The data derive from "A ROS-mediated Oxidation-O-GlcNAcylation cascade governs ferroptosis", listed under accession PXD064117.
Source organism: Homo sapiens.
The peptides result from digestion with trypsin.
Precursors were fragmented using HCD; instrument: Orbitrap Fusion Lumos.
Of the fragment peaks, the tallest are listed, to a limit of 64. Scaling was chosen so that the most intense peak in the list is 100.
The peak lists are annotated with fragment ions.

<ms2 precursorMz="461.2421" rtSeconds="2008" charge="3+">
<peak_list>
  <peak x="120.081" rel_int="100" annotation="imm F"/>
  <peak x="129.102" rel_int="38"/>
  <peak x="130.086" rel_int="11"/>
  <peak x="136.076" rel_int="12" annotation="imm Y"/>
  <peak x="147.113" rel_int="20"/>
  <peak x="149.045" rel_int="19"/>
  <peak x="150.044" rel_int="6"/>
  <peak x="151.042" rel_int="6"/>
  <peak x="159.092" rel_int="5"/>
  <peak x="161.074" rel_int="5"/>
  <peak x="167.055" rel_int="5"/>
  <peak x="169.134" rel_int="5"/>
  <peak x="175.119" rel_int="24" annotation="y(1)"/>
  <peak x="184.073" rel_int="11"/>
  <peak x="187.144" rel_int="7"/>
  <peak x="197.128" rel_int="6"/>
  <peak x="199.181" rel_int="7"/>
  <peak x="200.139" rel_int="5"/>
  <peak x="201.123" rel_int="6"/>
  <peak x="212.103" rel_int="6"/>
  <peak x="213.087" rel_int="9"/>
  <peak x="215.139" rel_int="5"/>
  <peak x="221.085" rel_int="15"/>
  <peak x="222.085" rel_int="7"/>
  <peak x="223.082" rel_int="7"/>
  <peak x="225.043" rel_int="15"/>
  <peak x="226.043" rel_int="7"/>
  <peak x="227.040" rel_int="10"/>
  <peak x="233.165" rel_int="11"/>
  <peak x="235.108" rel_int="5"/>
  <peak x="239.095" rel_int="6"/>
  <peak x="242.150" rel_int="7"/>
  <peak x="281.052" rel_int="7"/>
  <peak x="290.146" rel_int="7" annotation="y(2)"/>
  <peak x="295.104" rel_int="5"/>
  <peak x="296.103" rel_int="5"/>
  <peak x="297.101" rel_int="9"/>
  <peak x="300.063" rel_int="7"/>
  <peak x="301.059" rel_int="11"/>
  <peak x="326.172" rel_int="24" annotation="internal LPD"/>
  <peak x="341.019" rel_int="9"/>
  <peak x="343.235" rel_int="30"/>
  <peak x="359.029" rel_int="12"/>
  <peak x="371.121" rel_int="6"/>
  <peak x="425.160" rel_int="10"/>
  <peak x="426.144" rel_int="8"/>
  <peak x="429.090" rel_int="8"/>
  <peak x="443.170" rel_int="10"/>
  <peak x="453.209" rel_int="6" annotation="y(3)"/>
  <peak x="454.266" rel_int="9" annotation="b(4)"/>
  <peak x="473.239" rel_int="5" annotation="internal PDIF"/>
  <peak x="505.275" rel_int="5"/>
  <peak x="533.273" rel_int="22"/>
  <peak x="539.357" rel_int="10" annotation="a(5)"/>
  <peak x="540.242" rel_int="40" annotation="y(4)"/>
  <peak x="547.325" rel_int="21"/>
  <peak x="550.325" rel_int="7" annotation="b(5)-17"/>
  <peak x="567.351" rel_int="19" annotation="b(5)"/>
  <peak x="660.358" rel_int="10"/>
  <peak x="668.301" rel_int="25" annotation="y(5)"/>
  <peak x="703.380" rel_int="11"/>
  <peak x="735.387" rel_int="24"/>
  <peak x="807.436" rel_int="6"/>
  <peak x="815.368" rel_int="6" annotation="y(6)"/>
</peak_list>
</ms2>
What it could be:
1) KLPDIFQSYDR [secure]
Modifications: none; Calculated monoisotopic mass: 1380.7038 Da; Mass error: +0.5 ppm; Intensity explained: 37%; Backbone bonds with an ion: 7 of 10; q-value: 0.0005; Measured neutral mass: 1380.704 Da; Stretches of unproven order: K1-D4
Apparently also in the isolation window: KFGEAIGMGFPVK [z=3] - y(1) 147.113, y(3) 343.235, b(5) 533.273, y(5) 547.325, b(7) 703.380, y(7) 735.387